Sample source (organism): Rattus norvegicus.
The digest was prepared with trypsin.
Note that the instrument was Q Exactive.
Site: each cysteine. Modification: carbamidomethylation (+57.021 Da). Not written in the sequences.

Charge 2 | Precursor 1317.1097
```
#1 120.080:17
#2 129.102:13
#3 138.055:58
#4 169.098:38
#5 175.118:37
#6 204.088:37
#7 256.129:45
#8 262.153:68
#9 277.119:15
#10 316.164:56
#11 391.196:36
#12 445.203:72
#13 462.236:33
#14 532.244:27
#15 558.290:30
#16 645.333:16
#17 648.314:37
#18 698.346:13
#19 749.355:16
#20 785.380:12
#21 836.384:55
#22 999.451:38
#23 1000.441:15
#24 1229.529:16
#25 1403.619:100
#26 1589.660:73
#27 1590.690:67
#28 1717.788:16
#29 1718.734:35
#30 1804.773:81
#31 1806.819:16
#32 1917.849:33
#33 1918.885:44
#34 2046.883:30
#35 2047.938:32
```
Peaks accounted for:
F immonium	120.080
internal-PA	169.098
y1	175.118
internal-SPA	256.129
y2	262.153
internal-FE	277.119
internal-PAF	316.164
y3	391.196
y4-NH3	445.203
y4	462.236
internal-PAFEL	558.290
y5	648.314
b7-H2O	698.346
y6	749.355
y7	836.384
y8	999.451
y10	1229.529
y12	1403.619
y13	1589.660
y15	1804.773
y16	1917.849
y17	2046.883
Rank 1: ALSPAFELSQWSSTEYSTWAESR [0.99]
Mods: none
Formula: C118H169N29O40
Calculated mass: 2632.2082 Da
Mass error: -1.3 ppm
Matched intensity: 71%
Bonds covered: 14 of 22
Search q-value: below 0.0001
Organism: Rattus norvegicus
Residues the ladder does not order: A1-F6, S9-Q10, T14-E15